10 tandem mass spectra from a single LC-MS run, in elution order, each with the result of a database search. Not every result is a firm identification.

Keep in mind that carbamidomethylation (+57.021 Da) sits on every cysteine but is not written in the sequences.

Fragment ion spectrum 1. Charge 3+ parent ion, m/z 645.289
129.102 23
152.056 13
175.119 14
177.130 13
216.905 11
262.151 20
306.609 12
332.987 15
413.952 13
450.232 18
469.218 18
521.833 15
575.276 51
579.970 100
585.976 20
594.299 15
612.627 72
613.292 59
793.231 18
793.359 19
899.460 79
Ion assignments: 175.119: y1 +R | 262.151: y2 +S | 575.276: y5 +PSE | 899.460: y8 +PNL | 450.232: y8²⁺ | 306.609: b5²⁺ | 469.218: b8-H3PO4²⁺ | 612.627: prec-H3PO4³⁺
Proposed peptide: S[Phospho]RSNSKS[Phospho]KPNLPSESR (15%) / S[Phospho]RSNS[Phospho]KSKPNLPSESR (15%) / SRSNS[Phospho]KS[Phospho]KPNLPSESR (15%) / S[Phospho]RS[Phospho]NSKSKPNLPSESR (15%)

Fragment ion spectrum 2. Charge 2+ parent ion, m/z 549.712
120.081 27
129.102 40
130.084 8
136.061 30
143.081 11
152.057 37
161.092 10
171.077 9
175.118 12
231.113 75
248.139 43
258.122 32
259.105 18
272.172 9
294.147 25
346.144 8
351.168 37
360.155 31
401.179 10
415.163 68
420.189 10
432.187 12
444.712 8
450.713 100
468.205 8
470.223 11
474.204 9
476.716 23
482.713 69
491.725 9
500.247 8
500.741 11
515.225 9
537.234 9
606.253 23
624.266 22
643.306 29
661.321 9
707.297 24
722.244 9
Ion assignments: 294.147: y2 +M[Oxidation]K | 468.205: y4 +SS | 722.244: y6 +SS[Phospho] | 129.102: y1-H2O | 130.084: y1-NH3 | 537.234: y5-H3PO4 | 624.266: y6-H3PO4 | 258.122: b2-H2O | 259.105: b2-NH3 | 360.155: b3-NH3 | 707.297: b7-H3PO4 | 248.139: a2 | 120.081: imm F
Proposed peptide: QFTSS[Phospho]SSM[Oxidation]K (40%) / QFTSSSS[Phospho]M[Oxidation]K (20%) / QFTS[Phospho]SSSM[Oxidation]K (20%) / QFTSSS[Phospho]SM[Oxidation]K (15%)

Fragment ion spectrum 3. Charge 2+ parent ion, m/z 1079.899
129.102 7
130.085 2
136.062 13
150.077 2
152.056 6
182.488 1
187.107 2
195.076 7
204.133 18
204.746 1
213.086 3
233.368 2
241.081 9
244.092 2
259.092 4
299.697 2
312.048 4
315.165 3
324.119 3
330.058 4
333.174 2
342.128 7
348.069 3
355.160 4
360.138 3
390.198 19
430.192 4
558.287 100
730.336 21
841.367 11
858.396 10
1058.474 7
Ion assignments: 204.133: y2 +GK | 333.174: y3 +E | 390.198: y4 +G | 558.287: y6 +PA | 730.336: y8 +GD | 858.396: y9 +Q | 1058.474: y11 +AE | 360.138: b3 +ETE | 129.102: y1-H2O | 130.085: y1-NH3 | 187.107: y2-NH3 | 315.165: y3-H2O | 841.367: y9-NH3 | 213.086: b2-H2O | 342.128: b3-H2O | 241.081: internal EE-H2O | 244.092: internal QD | 259.092: internal EE | 355.160: internal PAGE
Proposed peptide: ETEEQDS[Phospho]DSAEQGDPAGEGK (50%) / ETEEQDSDS[Phospho]AEQGDPAGEGK (40%)

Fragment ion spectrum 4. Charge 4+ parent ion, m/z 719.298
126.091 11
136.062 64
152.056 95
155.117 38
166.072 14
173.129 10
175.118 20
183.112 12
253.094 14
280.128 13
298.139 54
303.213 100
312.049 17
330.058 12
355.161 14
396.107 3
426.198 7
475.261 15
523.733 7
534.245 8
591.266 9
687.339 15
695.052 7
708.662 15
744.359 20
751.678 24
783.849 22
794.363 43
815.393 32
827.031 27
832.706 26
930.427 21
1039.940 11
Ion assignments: 175.118: y1 +R | 303.213: y2 +K | 475.261: y4 +GD | 687.339: y6 +PD | 744.359: y7 +G | 815.393: y8 +A | 930.427: y9 +D | 534.245: y10²⁺ +H | 591.266: y11²⁺ +N | 827.031: y23³⁺ | 183.112: b2-H3PO4 | 298.139: b3-H3PO4 | 355.161: b4-H3PO4 | 426.198: b5-H3PO4 | 253.094: a2
Proposed peptide: S[Phospho]LDGAEFSRPAS[Phospho]VSENHDAGPDGDKR (40%) / S[Phospho]LDGAEFS[Phospho]RPASVSENHDAGPDGDKR (30%) / S[Phospho]LDGAEFSRPASVS[Phospho]ENHDAGPDGDKR (30%)

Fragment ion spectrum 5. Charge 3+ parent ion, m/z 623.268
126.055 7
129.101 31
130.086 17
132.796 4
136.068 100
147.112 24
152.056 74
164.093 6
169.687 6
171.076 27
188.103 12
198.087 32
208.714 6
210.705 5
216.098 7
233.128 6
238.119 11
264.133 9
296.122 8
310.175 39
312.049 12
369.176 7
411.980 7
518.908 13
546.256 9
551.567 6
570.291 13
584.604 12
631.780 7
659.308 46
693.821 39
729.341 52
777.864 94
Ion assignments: 147.112: y1 +K | 310.175: y2 +Y | 570.291: y4 +PY | 546.256: y8²⁺ | 659.308: y10²⁺ +PE | 551.567: y13³⁺ +PAS[Phospho] | 216.098: b2 +QS | 129.101: y1-H2O | 130.086: y1-NH3 | 693.821: y11-H3PO4²⁺ | 729.341: y12-H3PO4²⁺ | 777.864: y13-H3PO4²⁺ | 198.087: b2-H2O | 296.122: b3-NH3 | 188.103: a2
Proposed peptide: QSPAS[Phospho]PERDYSPYYK (98%)

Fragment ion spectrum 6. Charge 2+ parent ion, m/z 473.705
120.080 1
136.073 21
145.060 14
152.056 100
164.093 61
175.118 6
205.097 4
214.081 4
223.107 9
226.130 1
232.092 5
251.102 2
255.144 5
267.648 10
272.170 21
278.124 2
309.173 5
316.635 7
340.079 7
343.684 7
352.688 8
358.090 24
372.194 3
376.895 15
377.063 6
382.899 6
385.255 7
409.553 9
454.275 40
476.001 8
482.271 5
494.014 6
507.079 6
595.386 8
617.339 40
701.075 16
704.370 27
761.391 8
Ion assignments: 175.118: y1 +R | 272.170: y2 +P | 385.255: y3 +L | 145.060: b2 +SG | 232.092: b3 +S | 255.144: y2-NH3 | 454.275: y4-H3PO4 | 617.339: y5-H3PO4 | 309.173: y5-H3PO4²⁺ | 704.370: y6-H3PO4 | 352.688: y6-H3PO4²⁺ | 761.391: y7-H3PO4 | 214.081: b3-H2O | 136.073: imm Y
Proposed peptide: SGSYS[Phospho]LPR (99%)

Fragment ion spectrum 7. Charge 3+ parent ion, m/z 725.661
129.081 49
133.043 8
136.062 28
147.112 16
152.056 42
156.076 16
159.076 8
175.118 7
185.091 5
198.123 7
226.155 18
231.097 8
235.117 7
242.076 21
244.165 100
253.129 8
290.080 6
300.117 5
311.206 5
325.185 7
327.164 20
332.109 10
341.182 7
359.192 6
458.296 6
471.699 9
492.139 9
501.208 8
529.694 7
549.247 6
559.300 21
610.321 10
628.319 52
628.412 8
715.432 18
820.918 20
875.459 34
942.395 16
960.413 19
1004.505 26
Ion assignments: 147.112: y1 +K | 244.165: y2 +P | 458.296: y4 +TI | 715.432: y7 +SGL | 875.459: y8 +C | 1004.505: y9 +E | 559.300: y10²⁺ +I | 159.076: b2 +AS | 529.694: b9²⁺ | 226.155: y2-H2O | 549.247: b5-H2O | 960.413: b9-H3PO4 | 332.109: internal SED | 359.192: internal SGLT | 492.139: internal CSED | 133.043: imm C(cam)
Proposed peptide: ASS[Phospho]KICSEDIECSGLTIPK (55%) / ASSKICS[Phospho]EDIECSGLTIPK (35%) / AS[Phospho]SKICSEDIECSGLTIPK (5%)

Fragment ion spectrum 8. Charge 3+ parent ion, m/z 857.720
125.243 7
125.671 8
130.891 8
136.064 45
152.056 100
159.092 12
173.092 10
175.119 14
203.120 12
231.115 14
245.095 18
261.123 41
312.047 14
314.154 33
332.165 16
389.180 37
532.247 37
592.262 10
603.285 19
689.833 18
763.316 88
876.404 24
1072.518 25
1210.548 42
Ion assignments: 175.119: y1 +R | 532.247: y5 | 603.285: y6 +A | 763.316: y7 +C | 876.404: y8 +I | 1072.518: y10 +PV | 231.115: b2 +VM | 332.165: b3 +T | 314.154: b3-H2O | 203.120: a2 | 245.095: internal PM[Oxidation] | 261.123: internal PY | 389.180: internal PYQ
Proposed peptide: VMTIPYQPM[Oxidation]PASS[Phospho]PVICAGGQDR (65%) / VMTIPYQPM[Oxidation]PAS[Phospho]SPVICAGGQDR (15%) / VMTIPY[Phospho]QPM[Oxidation]PASSPVICAGGQDR (5%)

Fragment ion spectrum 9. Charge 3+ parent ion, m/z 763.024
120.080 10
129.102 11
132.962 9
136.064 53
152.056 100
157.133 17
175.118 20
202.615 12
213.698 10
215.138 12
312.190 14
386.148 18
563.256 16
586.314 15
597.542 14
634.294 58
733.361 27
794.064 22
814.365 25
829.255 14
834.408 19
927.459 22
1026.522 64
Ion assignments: 175.118: y1 +R | 563.256: y4 +CID | 634.294: y5 +A | 733.361: y6 +V | 834.408: y7 +T | 312.190: b3 +TPL
Proposed peptide: TPLLSSLSATSNNS[Phospho]TVACIDR (20%) / TPLLSSLSATS[Phospho]NNSTVACIDR (15%) / TPLLSS[Phospho]LSATSNNSTVACIDR (15%) / TPLLSSLS[Phospho]ATSNNSTVACIDR (15%)

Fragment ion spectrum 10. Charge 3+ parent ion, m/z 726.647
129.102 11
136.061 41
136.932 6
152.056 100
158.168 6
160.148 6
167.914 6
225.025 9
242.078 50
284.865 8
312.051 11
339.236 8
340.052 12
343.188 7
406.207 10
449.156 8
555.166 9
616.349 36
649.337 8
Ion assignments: 406.207: y3 +MQK | 616.349: y5 +PL | 225.025: b2 +S[Phospho]G | 340.052: b3 +D | 129.102: y1-H2O | 242.078: b3-H3PO4 | 339.236: internal PLK
Proposed peptide: S[Phospho]GDLGDMEPLKGTT[Phospho]PLMQK (45%) / S[Phospho]GDLGDMEPLKGT[Phospho]TPLMQK (15%)

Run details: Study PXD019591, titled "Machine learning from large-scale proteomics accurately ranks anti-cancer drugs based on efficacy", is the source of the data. Taxon: Homo sapiens. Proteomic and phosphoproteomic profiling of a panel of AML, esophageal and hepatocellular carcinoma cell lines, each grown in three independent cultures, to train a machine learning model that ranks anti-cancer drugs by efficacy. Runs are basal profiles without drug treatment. Sample conditions: material: cancer cell line. The digest was prepared with trypsin. Mass spectrometer used: Q Exactive Plus.